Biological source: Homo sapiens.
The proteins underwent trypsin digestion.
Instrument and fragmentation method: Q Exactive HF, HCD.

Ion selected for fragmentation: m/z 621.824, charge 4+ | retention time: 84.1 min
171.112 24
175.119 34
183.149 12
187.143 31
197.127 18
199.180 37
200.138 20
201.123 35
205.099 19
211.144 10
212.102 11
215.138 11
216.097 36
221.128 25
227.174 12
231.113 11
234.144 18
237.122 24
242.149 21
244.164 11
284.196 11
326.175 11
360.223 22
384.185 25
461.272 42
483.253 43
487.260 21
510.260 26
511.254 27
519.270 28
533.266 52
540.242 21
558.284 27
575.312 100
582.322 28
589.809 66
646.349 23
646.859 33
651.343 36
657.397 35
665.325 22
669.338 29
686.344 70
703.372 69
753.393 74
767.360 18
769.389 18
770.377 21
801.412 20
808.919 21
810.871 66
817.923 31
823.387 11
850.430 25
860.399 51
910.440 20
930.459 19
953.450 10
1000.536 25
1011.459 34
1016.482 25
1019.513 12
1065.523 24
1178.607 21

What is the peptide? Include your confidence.
#1 LGIQTDDKGHIIVDEFQNTNVK: 0.99

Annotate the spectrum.
360.223: y3, 461.272: y4, 575.312: y5, 703.372: y6, 850.430: y7, 171.112: b2, 284.196: b3, 1065.523: b10, 533.266: b10(2+), 1178.607: b11, 589.809: b11(2+), 646.349: b12(2+), 753.393: b14(2+), 817.923: b15(2+), 558.284: y5-17, 686.344: y6-17, 808.919: b15-18(2+)

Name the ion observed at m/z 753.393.
The peak at m/z 753.393 is b14(2+): the first 14 residues (LGIQTDDKGHIIVD), charge 2+.

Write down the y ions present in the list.
y3, y4, y5, y6 and y7.

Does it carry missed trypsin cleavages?
Cleavage did not occur after K8; the total is 1.